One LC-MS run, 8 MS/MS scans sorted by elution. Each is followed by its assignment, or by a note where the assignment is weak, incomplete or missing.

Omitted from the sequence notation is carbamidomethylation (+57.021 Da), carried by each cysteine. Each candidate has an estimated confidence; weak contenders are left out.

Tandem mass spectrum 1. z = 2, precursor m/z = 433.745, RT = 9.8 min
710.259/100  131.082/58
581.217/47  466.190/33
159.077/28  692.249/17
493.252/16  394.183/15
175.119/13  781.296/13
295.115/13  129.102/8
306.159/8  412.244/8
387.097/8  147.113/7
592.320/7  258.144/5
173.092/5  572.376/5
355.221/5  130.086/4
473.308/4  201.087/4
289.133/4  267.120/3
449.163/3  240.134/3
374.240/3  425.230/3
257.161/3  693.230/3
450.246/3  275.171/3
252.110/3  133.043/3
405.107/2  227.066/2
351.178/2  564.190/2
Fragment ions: y1 (147.113), y2 (275.171), y3 (374.240), y4 (473.308), y5 (572.376), y6++ (355.221), b3 (295.115), b4 (394.183), b5 (493.252), b6 (592.320), y1-H2O (129.102), y1-NH3 (130.086), y2-H2O (257.161), y2-NH3 (258.144), a3 (267.120), precursor-NH3++ (425.230)
Call: [Carbamyl]-GGHVVVQK - 80%

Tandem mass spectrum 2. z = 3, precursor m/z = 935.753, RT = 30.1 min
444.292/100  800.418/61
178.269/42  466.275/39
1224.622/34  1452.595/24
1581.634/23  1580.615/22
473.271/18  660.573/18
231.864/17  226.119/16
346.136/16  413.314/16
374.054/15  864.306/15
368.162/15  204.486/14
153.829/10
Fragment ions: y4 (473.271), y7 (800.418), y11 (1224.622), b12 (1452.595), b13 (1580.615)
Call: ETVRSEMCENSEQPQAQPETPTQK at M+1 - 60%

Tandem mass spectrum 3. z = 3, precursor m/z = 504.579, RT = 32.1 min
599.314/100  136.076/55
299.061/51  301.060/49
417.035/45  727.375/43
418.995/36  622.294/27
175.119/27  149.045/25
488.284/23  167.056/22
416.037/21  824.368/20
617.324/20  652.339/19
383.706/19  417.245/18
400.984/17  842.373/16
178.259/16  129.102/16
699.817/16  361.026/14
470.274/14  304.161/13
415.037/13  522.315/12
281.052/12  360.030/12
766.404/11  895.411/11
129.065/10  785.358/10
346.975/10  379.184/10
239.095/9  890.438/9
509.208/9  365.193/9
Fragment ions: y1 (175.119), y2 (304.161), y3 (417.245), y4 (488.284), y5 (599.314), y7 (727.375), y8 (890.438), y14++ (699.817), b4 (365.193), b7 (622.294), b8 (785.358), b9 (842.373), y4-H2O (470.274), y6-H2O (652.339), b9-H2O (824.368), b10-H2O (895.411), internal GA (129.065), imm Y (136.076)
Call: IGGHGAEYGAE[Dehydrated]ALER - 65%

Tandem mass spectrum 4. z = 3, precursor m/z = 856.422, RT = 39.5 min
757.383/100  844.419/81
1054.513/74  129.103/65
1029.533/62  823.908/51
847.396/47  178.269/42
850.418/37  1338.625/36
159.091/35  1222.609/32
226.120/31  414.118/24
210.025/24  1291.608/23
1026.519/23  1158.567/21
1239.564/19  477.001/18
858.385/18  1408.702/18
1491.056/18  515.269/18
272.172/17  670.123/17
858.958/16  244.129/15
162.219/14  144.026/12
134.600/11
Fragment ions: y6 (757.383), y7 (844.419), y9 (1029.533), y9++ (515.269), y10 (1158.567), b8 (858.385), b10 (1054.513), b12 (1222.609), b13 (1408.702), a10 (1026.519), precursor-NH3+++ (850.418), imm W (159.091)
Call: ETSPTRGEPVPAWEGKSPEQEVR at M+1 - 90%
Theoretical neutral mass: 2565.2459 Da; Intensity explained: 51%; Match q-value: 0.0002; Order not fixed by the main ion series: E1-E8, P9-V10, P11-A12, G15-K16, P18-R23

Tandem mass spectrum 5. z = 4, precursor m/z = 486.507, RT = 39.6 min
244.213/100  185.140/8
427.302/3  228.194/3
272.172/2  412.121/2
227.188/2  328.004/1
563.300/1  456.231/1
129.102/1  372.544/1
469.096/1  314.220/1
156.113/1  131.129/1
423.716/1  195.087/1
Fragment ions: y4 (456.231), b2 (195.087)
Call: GHHVEKVDVLSWVHGSR at M+1 - 35%

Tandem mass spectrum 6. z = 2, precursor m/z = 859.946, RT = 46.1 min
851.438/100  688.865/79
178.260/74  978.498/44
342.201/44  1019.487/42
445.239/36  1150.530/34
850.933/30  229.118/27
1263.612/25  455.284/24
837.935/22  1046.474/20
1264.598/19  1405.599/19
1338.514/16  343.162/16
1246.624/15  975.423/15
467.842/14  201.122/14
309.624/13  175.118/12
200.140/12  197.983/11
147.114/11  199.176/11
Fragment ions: y1 (147.114), y4 (445.239), y9 (1019.487), y10 (1150.530), y11 (1263.612), b2 (229.118), b3 (342.201), b4 (455.284), a2 (201.122), precursor-NH3++ (850.933), precursor-NH3++ isotope (851.438)
Call: EVLLLMSACKQPSNK at M+1 - 90%
Theoretical neutral mass: 1716.8903 Da; Intensity explained: 48%; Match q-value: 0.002; Order not fixed by the main ion series: E1-V2, S7-Q11, P12-N14

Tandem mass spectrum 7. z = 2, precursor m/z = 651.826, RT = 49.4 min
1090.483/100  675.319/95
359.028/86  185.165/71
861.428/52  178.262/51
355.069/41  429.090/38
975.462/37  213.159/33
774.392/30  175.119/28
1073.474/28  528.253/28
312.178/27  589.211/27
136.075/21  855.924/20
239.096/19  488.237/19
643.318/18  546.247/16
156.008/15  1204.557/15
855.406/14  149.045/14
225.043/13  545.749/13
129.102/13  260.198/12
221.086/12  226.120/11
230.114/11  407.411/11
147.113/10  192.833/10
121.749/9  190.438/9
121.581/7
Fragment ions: y1 (175.119), y2 (312.178), y4 (528.253), y5 (675.319), y6 (774.392), y7 (861.428), y8 (975.462), y8++ (488.237), y9 (1090.483), y9++ (545.749), b2 (213.159), y9-NH3 (1073.474), a2 (185.165), precursor-NH3++ (643.318), y9++ isotope (546.247)
Call: VLDNSVFSEHR - 99%
Theoretical neutral mass: 1301.6364 Da; Intensity explained: 55%; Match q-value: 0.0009; Order not fixed by the main ion series: V1-L2, S8-E9

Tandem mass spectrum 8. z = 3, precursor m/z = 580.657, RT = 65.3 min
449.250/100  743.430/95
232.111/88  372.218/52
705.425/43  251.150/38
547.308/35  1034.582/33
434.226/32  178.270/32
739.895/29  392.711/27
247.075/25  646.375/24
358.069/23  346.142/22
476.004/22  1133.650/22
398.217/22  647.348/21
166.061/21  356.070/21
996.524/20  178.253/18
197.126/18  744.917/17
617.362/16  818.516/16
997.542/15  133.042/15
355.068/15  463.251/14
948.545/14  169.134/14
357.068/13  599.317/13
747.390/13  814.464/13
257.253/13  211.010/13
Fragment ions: no assignments
Call: unknown

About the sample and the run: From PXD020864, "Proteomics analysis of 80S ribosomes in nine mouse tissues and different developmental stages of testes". Organism of origin: Mus musculus. 80S monosomes isolated; proteins extracted in urea buffer, trypsin digested, desalted on tC18 Sep-Pak; nanoLC (Easy-nLC 1200, PepMap C18 trap and 25 cm analytical column) coupled to Orbitrap Fusion Lumos. The sample: material: brain; time: adult; extract: 80S ribosome (monosome) proteins. The proteins underwent trypsin digestion. Fragment spectra were generated by HCD and measured on Orbitrap Fusion Lumos.